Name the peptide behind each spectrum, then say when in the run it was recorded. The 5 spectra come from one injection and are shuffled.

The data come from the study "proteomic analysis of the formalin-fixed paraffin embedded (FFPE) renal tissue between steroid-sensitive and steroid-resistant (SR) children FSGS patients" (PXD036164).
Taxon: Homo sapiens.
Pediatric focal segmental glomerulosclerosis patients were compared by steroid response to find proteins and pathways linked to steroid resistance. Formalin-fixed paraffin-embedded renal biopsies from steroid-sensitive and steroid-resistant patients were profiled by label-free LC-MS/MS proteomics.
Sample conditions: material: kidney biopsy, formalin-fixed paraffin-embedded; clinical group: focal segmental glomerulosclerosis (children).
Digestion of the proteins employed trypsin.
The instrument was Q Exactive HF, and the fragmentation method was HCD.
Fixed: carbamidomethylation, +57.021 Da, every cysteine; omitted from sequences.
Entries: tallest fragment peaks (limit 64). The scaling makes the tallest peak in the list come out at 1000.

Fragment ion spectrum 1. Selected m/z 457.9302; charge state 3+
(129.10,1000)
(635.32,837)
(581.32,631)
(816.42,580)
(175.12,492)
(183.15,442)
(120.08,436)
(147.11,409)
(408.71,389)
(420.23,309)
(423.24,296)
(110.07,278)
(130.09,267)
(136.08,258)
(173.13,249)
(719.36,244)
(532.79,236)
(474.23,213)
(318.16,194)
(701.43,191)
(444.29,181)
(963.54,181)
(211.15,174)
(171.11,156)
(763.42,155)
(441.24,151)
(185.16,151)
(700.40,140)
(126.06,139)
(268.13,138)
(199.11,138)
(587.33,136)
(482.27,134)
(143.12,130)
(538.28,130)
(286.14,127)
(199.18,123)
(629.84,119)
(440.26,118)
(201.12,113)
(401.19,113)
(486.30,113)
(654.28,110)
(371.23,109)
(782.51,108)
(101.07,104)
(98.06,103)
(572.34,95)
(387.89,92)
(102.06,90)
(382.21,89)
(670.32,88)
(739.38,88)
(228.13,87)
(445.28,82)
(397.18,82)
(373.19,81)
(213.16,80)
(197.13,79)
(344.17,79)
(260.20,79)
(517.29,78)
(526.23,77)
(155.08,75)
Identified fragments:
- 175.12: y1 +R
- 423.24: y3 +TF
- 635.32: y5 +PD
- 318.16: y5++
- 763.42: y6 +K
- 382.21: y6++
- 963.54: y8 +SL
- 482.27: y8++
- 532.79: y9++ +T
- 581.32: y10++ +P
- 629.84: y11++ +P
- 420.23: y11+++
- 211.15: b2 +LP
- 183.15: a2
- 268.13: int. PTS-H2O
- 286.14: int. PTS
- 120.08: immonium F
Peptide candidates:
- LPPTSLKPDTFR (firm, 99%)
Retention time: 22.2 min

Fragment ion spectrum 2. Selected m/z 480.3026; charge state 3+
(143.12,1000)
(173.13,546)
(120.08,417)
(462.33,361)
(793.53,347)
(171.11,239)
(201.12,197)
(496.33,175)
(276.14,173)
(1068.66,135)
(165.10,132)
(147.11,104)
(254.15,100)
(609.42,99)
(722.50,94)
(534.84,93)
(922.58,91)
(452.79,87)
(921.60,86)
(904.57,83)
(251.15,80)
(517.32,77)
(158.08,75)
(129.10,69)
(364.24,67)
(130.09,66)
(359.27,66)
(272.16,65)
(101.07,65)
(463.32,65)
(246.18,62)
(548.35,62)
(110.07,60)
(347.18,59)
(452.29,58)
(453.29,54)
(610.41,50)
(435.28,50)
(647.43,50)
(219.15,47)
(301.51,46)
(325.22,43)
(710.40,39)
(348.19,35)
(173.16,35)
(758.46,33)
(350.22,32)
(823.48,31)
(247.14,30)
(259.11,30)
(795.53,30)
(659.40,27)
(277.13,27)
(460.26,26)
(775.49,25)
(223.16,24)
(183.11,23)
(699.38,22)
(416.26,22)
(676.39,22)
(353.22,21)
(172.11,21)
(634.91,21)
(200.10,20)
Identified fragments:
- 147.11: y1 +K
- 246.18: y2 +V
- 359.27: y3 +L
- 496.33: y4 +H
- 722.50: y6 +LI
- 793.53: y7 +A
- 921.60: y8 +Q
- 1068.66: y9 +F
- 171.11: b2 +GI
- 272.16: b3 +T
- 129.10: y1-H2O
- 130.09: y1-NH3
- 904.57: y8-NH3
- 254.15: b3-H2O
- 353.22: b4-H2O
- 699.38: b7-H2O
- 143.12: a2
- 173.13: int. TV-CO
- 183.11: int. TV-H2O
- 200.10: int. QA
- 201.12: int. TV
- 219.15: int. VF-CO
- 223.16: int. IH-CO
- 247.14: int. VF
- 251.15: int. IH
- 276.14: int. FQ
- 347.18: int. FQA
- 350.22: int. HLV
- 364.24: int. LIH
- 435.28: int. ALIH
- 101.07: immonium Q
- 110.07: immonium H
- 120.08: immonium F
Peptide candidates:
- GITVFQALIHLVK (firm, 99%)
Retention time: 70.9 min

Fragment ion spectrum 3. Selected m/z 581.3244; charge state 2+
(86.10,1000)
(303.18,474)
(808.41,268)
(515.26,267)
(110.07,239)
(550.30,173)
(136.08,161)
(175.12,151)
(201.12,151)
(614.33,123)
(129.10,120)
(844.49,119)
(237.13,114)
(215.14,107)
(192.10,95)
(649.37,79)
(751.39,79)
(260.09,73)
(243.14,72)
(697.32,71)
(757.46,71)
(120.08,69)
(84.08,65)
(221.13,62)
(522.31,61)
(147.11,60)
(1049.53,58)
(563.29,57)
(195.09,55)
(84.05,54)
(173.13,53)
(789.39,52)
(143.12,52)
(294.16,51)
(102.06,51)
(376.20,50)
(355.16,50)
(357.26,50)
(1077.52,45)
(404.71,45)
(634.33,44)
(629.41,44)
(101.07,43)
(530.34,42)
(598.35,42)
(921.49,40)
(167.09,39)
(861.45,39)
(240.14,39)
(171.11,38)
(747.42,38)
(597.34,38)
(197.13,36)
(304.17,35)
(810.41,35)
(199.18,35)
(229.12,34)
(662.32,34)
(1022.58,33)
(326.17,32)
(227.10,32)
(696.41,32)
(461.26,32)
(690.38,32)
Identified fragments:
- 175.12: y1 +R
- 304.17: y2 +E
- 530.34: y4 +LL
- 629.41: y5 +V
- 757.46: y7 +GA
- 844.49: y8 +S
- 171.11: b2 +LG
- 143.12: a2
- 84.05: immonium E-H2O
- 86.10: immonium L/I
- 102.06: immonium E
Peptide candidates:
- LGM[+15.9949]SGAVLLER (firm, 99%)
Retention time: 23.7 min

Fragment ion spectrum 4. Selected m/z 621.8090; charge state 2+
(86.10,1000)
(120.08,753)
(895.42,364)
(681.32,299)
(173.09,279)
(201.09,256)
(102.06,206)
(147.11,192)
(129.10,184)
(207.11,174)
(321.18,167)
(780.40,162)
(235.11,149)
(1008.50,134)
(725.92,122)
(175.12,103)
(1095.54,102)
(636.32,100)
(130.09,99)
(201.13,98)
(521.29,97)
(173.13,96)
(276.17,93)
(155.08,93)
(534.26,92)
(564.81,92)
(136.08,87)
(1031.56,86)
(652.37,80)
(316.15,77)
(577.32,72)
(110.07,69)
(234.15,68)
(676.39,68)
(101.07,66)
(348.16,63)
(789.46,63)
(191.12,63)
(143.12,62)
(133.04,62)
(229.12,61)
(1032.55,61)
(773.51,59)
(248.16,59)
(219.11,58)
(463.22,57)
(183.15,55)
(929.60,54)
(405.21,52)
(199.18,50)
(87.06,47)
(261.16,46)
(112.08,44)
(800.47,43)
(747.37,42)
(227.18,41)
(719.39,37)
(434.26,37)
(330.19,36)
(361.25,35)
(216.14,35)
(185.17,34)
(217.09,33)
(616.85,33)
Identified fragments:
- 175.12: y1 +R
- 276.17: y2 +T
- 405.21: y3 +E
- 534.26: y4 +E
- 681.32: y5 +F
- 780.40: y6 +V
- 895.42: y7 +D
- 1008.50: y8 +I
- 1095.54: y9 +S
- 235.11: b2 +FS
- 463.22: b4 +ID
- 217.09: b2-H2O
- 330.19: b3-H2O
- 207.11: a2
- 173.13: int. SI-CO
- 201.13: int. SI
- 229.12: int. ID
- 316.15: int. SID
- 86.10: immonium L/I
- 102.06: immonium E
- 120.08: immonium F
Peptide candidates:
- FSIDVFEETR (firm, 99%)
Retention time: 44.4 min

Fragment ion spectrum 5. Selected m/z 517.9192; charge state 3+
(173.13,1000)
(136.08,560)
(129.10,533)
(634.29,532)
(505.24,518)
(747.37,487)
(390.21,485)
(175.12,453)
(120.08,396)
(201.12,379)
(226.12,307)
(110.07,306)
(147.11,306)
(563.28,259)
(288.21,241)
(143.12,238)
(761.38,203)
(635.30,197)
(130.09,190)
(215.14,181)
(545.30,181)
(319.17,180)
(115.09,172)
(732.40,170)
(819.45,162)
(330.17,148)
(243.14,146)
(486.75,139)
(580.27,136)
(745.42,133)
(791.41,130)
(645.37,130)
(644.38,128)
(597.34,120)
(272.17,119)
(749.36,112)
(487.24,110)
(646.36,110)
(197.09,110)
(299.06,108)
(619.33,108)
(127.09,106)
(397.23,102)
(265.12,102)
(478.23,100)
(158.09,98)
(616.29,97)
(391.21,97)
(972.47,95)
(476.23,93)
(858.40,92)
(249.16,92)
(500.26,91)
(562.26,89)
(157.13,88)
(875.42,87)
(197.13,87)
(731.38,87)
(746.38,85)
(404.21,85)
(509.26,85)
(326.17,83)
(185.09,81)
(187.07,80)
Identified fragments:
- 175.12: y1 +R
- 319.17: y3 +GS
- 390.21: y4 +A
- 505.24: y5 +D
- 634.29: y6 +E
- 747.37: y7 +L
- 875.42: y8 +Q
- 972.47: y9 +P
- 486.75: y9++
- 201.12: b2 +SI
- 330.17: b3 +E
- 580.27: b5 +YS
- 158.09: y1-NH3
- 858.40: y8-NH3
- 478.23: y9-NH3++
- 562.26: b5-H2O
- 173.13: a2
- 185.09: int. SP
- 187.07: int. DA
- 215.14: int. IE-CO
- 226.12: int. PQ
- 243.14: int. IE
- 136.08: immonium Y
Peptide candidates:
- SIEYSPQLEDAGSR (firm, 99%)
Retention time: 21.0 min